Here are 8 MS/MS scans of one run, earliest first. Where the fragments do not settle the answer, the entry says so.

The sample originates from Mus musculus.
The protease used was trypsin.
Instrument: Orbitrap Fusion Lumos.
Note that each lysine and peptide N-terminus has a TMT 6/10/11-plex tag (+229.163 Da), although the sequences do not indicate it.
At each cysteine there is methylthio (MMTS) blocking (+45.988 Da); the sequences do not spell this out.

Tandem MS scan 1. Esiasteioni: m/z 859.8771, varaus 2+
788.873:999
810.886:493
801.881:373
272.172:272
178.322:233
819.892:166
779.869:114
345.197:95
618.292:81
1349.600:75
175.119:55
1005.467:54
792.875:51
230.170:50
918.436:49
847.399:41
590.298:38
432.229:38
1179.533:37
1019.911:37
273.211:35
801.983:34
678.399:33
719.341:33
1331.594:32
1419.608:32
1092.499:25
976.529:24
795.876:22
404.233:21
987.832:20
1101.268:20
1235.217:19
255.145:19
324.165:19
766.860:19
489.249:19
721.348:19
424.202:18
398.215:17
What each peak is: y1 = 175.119, cleaved tag = 230.170, y2-NH3 = 255.145, y2 = 272.172, b1 = 345.197, a2 = 404.233, b2 = 432.229, b3 = 489.249, a4 = 590.298, b4 = 618.292, b5 = 719.341, p-H3PO4 2+ = 810.886, b6 = 847.399, b7 = 918.436, b8 = 1005.467, b9 = 1092.499, b10 = 1179.533, b12-H3PO4 = 1349.600
Assignment: DSGETQASSSTS(ph)PR
Estimated confidence: 0.95
Modified residues: phosphorylation on S12
Molecular formula: C61[13C]4H109N19[15N]O32P
Taxon: Mus musculus
Measured neutral mass: 1717.740 Da
Order not shown by the fragments: T11-S12

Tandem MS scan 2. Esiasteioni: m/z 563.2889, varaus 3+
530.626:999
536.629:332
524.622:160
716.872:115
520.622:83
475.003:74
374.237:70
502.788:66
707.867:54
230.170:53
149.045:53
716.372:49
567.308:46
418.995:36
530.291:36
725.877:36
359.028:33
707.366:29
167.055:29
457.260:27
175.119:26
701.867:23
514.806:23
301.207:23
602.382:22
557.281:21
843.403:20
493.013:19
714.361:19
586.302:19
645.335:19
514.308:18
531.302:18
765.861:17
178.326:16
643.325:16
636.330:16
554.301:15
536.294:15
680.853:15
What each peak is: y1 = 175.119, cleaved tag = 230.170, b1 = 301.207, y4 2+ = 374.237, b3-H3PO4 = 457.260, y7 2+ = 502.788, p-H3PO4 3+ = 530.626, p-H2O 3+ = 557.281, y8 2+ = 567.308, b4-H3PO4 = 586.302, y3-NH3 = 602.382, b5-H3PO4 = 643.325, y10-H3PO4 2+ = 645.335, b6-H3PO4 = 714.361, b7-H3PO4 = 843.403
Assignment: ASS(ph)EGAEQSKR
Estimated confidence: 0.50
Lower-ranked matches: AS(ph)SEGAEQSKR (0.35)
Same sequence; the site is what is uncertain.
Taxon: Mus musculus
Measured neutral mass: 1686.845 Da

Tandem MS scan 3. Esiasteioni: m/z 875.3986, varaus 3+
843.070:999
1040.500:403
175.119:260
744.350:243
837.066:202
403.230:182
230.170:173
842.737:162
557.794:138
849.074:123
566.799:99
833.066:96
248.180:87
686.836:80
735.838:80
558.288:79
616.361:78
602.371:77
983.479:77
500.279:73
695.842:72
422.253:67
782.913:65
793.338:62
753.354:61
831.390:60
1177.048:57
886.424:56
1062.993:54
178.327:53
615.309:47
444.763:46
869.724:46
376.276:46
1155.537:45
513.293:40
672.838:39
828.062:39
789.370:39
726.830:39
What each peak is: y1 = 175.119, cleaved tag = 230.170, y3 = 403.230, b5 2+ = 422.253, b7-H3PO4 2+ = 500.279, b8-H3PO4 2+ = 557.794, y5 = 615.309, b3 = 616.361, b10-H3PO4 2+ = 686.836, y7 = 789.370, p-H3PO4 3+ = 842.737, p-NH3 3+ = 869.724, y8 = 886.424, y9 = 983.479, y10 = 1040.500
Assignment: RTEARSS(ph)DEENGPPSSPDLDR
Estimated confidence: 0.65
Lower-ranked matches: RTEARS(ph)SDEENGPPSSPDLDR (0.30)
Same sequence; the site is what is uncertain.
Taxon: Mus musculus
Measured neutral mass: 2623.174 Da

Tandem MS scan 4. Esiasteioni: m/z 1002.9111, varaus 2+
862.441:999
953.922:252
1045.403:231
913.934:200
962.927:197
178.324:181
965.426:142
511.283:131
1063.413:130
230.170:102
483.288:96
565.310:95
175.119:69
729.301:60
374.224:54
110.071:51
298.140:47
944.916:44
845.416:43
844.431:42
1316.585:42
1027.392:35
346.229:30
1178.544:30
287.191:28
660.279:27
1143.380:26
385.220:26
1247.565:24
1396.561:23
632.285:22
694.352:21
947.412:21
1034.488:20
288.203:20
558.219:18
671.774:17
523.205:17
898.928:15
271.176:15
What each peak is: imm H = 110.071, y1 = 175.119, cleaved tag = 230.170, y2-NH3 = 271.176, b1 = 287.191, y2 = 288.203, int(PAE) = 298.140, a2 = 346.229, b2 = 374.224, y3-NH3 = 385.220, a3 = 483.288, b3 = 511.283, b9-H3PO4 2+ = 523.205, y4 = 565.310, a4 = 632.285, b4 = 660.279, b12-H3PO4 2+ = 671.774, y5 = 694.352, b5-H3PO4 = 729.301, y7-H2O = 844.431, y7-NH3 = 845.416, y7 = 862.441, p-H3PO4 2+ = 953.922, y9 = 1034.488, b9-H3PO4 = 1045.403, b9 = 1143.380, y11 = 1178.544, y12-H3PO4 = 1247.565, y13-H3PO4 = 1396.561
Assignment: GSHCS(ph)GSGDPAEYNLR
Estimated confidence: 0.95
Modified residues: phosphorylation on S5
Molecular formula: C75[13C]4H123N23[15N]O31PS2
Measured neutral mass: 2003.808 Da
Order not shown by the fragments: G6-S7, G8-D9, P10-A11, Y13-N14

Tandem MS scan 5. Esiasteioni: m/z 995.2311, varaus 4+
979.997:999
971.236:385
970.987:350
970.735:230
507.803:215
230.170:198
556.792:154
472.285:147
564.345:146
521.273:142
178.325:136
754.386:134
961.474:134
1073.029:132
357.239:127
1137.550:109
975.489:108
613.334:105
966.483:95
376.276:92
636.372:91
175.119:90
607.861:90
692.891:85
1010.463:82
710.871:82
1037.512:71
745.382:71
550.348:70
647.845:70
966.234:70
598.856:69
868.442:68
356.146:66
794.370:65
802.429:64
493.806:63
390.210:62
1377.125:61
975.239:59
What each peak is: y1 = 175.119, cleaved tag = 230.170, int(PEE) = 356.146, b3-H3PO4 2+ = 357.239, y3 = 390.210, b5-H3PO4 2+ = 472.285, b6-H3PO4 2+ = 507.803, b5 2+ = 521.273, b6 2+ = 556.792, b7-H3PO4 2+ = 564.345, b8-H3PO4 2+ = 607.861, b7 2+ = 613.334, b9-H3PO4 2+ = 636.372, b8-H2O 2+ = 647.845, b10-H3PO4 2+ = 710.871, b11-H3PO4 2+ = 754.386, b11-H2O 2+ = 794.370, y11 2+ = 802.429, b13-H3PO4 2+ = 868.442, b15-H3PO4 2+ = 961.474, p-H3PO4 4+ = 970.735, y14-H2O 2+ = 970.987, y14 2+ = 979.997, b15 2+ = 1010.463, y15 2+ = 1037.512, y16 2+ = 1073.029, y17 2+ = 1137.550, y22 2+ = 1377.125
Assignment: KGS(ph)TEALSGCSVEADPEEVEEEEKQISQR
Estimated confidence: 0.95
Modified residues: phosphorylation on S3
Molecular formula: C153[13C]12H273N39[15N]3O64PS2
Taxon: Mus musculus
Measured neutral mass: 3976.895 Da
Order not shown by the fragments: K1-E5, S8-V12, P16-E18, V19-I26, S27-Q28

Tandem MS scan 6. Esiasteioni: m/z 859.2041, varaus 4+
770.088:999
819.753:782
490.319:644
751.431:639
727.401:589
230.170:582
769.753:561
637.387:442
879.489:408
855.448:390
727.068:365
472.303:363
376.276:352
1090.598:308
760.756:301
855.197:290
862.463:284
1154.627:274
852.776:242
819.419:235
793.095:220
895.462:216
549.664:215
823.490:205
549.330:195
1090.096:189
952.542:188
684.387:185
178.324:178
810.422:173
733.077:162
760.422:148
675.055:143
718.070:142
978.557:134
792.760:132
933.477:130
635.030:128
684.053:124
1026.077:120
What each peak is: cleaved tag = 230.170, y1 = 376.276, b5 2+ = 472.303, y2 = 490.319, b9 3+ = 549.330, b9 3+ isotope = 549.664, b11 3+ = 635.030, y3 = 637.387, b12 3+ = 684.053, b12 3+ isotope = 684.387, b13 3+ = 727.068, b13 3+ isotope = 727.401, y4 = 751.431, b14 3+ = 769.753, b14 3+ isotope = 770.088, b15 3+ = 819.419, b9 2+ = 823.490, y5-NH3 = 862.463, y5 = 879.489, y6 = 978.557, b13 2+ = 1090.096, b13 2+ isotope = 1090.598
Assignment: LGKADETKDEQFEQCVQNFNK
Estimated confidence: 0.99
Modified residues: only the fixed ones
Molecular formula: C138[13C]16H245N33[15N]4O46S2
Taxon: Mus musculus
Measured neutral mass: 3432.787 Da
Order not shown by the fragments: L1-D5, E6-D9, E10-Q11

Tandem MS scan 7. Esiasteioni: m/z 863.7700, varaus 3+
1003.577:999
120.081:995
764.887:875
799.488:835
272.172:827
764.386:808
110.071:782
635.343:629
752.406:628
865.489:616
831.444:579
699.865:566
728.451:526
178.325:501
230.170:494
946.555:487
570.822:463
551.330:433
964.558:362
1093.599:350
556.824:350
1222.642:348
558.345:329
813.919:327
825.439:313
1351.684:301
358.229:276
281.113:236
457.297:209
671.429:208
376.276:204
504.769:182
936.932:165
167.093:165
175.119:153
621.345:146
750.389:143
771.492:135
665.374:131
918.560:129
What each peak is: imm H = 110.071, imm F = 120.081, y1 = 175.119, cleaved tag = 230.170, y2 = 272.172, b1 = 358.229, b2 = 457.297, y5-H3PO4 = 551.330, b3 = 558.345, b9 2+ = 570.822, b10 2+ = 635.343, y6-H3PO4 = 665.374, b4 = 671.429, b11 2+ = 699.865, b5 = 728.451, y7-H3PO4 = 752.406, b12 2+ = 764.386, b12 2+ isotope = 764.887, a6 = 771.492, b6 = 799.488, b13 2+ = 813.919, y8-H3PO4 = 865.489, a7 = 918.560, b7 = 946.555, y9-H3PO4 = 964.558, b8 = 1003.577, y10-H3PO4 = 1093.599, y11-H3PO4 = 1222.642, y12-H3PO4 = 1351.684
Assignment: QVTLGAFGHEEEVISNPLS(ph)PR
Estimated confidence: 0.99
Modified residues: phosphorylation on S19
Molecular formula: C108[13C]4H179N29[15N]O38P
Taxon: Mus musculus
Measured neutral mass: 2588.288 Da
Order not shown by the fragments: I14-S19

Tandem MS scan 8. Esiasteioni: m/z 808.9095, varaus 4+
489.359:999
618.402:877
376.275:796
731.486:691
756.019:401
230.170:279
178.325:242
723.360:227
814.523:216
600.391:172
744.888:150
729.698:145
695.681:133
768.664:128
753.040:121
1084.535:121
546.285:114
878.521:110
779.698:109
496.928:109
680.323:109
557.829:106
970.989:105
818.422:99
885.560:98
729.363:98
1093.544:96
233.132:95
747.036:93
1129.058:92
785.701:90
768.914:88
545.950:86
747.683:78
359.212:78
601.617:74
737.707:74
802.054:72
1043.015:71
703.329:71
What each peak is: cleaved tag = 230.170, b1 = 359.212, y1 = 376.275, y2 = 489.359, b6 2+ = 557.829, y3-H2O = 600.391, y3 = 618.402, b13 3+ = 680.323, y4 = 731.486, b9-H3PO4 2+ = 744.888, b17 3+ = 785.701, y5-CH4SO = 814.523, b10-H3PO4 2+ = 818.422, y5 = 878.521, y6-CH4SO = 885.560, b13-H3PO4 2+ = 970.989, b15-H3PO4 2+ = 1043.015, b16-H3PO4 2+ = 1093.544, b17-H3PO4 2+ = 1129.058
Assignment: EVKPSDRCS(ph)FSFASGTAM(ox)LELK
Estimated confidence: 0.85
Lower-ranked matches: EVKPS(ph)DRCSFSFASGTAM(ox)LELK (0.10)
Same sequence; the site is what is uncertain.
Modified residues: phosphorylation on S9 and oxidation on M18
Molecular formula: C129[13C]12H230N30[15N]3O44PS3
Taxon: Mus musculus
Measured neutral mass: 3231.609 Da
Order not shown by the fragments: V2-D6, R7-A13, S14-A17